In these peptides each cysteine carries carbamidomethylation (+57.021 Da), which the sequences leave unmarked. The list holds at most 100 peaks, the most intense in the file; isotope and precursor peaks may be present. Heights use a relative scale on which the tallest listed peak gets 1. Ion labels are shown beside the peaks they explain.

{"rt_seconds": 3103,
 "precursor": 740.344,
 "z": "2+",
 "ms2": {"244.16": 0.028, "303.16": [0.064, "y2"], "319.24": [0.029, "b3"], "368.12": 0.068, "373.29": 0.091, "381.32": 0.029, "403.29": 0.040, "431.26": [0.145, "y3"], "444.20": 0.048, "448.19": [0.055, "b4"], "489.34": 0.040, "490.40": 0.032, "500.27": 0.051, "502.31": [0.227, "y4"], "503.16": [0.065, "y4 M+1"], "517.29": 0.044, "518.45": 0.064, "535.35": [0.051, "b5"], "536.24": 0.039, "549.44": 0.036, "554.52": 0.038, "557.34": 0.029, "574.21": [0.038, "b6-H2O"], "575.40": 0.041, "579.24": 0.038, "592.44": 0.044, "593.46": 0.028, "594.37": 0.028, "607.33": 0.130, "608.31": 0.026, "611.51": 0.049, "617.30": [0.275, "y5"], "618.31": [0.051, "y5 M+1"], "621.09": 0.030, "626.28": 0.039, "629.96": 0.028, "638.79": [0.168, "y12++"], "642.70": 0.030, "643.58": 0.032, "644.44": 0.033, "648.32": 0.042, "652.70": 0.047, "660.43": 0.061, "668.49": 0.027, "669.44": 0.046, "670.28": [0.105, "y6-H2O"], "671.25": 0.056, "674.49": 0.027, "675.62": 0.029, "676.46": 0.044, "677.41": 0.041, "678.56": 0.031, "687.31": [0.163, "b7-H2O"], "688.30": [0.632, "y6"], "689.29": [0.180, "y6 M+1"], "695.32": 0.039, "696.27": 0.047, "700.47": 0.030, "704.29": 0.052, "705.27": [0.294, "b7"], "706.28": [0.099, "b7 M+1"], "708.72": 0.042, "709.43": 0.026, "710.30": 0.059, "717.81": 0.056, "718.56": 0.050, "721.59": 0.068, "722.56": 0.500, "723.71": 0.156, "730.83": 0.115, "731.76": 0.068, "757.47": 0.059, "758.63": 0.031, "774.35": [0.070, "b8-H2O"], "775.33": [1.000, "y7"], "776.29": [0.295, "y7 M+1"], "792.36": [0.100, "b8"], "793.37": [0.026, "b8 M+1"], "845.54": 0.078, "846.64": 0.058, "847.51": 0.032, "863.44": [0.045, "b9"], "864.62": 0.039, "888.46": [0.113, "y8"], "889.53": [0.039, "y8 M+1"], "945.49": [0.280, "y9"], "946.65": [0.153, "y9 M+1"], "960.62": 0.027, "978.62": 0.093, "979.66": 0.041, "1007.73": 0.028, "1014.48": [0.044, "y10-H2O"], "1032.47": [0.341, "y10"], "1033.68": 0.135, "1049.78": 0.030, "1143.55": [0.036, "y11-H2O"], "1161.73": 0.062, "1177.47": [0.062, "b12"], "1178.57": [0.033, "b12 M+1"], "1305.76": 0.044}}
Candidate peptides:
1. GFNESGLSADAQQR	99%
PTMs: none | Intensity explained: 58% | Backbone bonds with an ion: 11 of 13 | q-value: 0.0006 | From protein: OmpA family protein (MXAN_5152, Q1D218) | Order not fixed by the main ion series: G1-F2, Q13-R14

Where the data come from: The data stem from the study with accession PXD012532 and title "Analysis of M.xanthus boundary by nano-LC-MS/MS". The sample was obtained from Myxococcus xanthus DK 1622. Proteomics of Myxococcus xanthus colony boundaries formed between wild-type DK1622 and the incompatible immunity mutant ΔMXAN_0049 on agar plates. Cells from the boundary zone are compared with cells from non-boundary interaction zones (DK1622 against DK1622 and ΔMXAN_0049 against ΔMXAN_0049), with three biological replicates each. Experimental condition: strain: DK1622; material: colony cells from interaction zone; medium: CTT agar (1.5%); pairing: wild type with wild type (non-boundary); genotype: wild type. Protease: trypsin. The instrument in this experiment was LTQ Orbitrap Velos; ions were fragmented by CID. Low-resolution MS/MS; allow 0.5 m/z on fragment masses.